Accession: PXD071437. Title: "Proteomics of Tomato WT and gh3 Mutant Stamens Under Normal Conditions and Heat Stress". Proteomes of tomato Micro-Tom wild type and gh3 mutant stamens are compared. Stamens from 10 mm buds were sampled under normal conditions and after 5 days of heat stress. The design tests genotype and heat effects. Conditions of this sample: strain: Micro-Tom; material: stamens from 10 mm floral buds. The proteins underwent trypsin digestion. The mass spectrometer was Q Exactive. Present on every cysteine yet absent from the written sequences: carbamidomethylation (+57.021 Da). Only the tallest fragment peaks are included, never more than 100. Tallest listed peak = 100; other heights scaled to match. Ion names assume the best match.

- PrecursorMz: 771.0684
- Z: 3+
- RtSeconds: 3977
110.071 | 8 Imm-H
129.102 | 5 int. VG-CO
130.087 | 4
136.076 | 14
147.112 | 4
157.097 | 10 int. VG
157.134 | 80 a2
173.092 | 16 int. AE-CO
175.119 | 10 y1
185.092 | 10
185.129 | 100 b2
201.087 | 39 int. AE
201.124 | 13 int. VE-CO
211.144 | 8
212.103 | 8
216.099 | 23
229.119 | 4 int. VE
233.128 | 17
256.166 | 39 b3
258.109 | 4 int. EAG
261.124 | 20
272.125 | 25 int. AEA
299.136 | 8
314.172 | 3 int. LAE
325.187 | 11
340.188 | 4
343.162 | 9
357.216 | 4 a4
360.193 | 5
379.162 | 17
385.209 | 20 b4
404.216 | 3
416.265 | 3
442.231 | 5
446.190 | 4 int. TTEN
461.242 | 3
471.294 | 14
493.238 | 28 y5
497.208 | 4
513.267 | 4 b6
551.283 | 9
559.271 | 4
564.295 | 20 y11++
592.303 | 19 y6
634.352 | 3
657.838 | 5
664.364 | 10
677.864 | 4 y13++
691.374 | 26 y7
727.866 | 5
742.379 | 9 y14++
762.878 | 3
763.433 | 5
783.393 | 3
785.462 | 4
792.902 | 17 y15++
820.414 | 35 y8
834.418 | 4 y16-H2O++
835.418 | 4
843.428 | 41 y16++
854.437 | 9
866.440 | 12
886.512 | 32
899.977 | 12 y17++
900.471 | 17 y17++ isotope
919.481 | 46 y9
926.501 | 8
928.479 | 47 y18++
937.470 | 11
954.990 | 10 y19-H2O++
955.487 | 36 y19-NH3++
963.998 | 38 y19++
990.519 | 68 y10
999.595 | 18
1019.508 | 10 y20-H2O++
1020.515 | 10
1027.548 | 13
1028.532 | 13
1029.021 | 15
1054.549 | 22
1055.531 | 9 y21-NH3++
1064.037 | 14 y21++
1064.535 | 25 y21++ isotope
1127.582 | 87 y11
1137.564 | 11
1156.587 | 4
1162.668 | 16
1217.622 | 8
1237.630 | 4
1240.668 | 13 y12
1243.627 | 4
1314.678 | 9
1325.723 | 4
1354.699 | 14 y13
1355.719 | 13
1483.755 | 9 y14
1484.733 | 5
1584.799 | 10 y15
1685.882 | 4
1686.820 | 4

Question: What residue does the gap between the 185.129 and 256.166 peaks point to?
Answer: The observed gap, 71.037, agrees with the residue mass of alanine (A), 71.037.

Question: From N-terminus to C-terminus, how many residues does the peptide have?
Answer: 23 residues in total.

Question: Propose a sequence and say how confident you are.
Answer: ALAEAGLTTENIHAVEVVGSSSR [0.99]

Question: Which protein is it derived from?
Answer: Uncharacterized protein (LOC101265903, A0A3Q7J9R5), residues 321 to 343.

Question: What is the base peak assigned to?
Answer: m/z 185.129: b2, the first 2 residues (AL), charge 1+.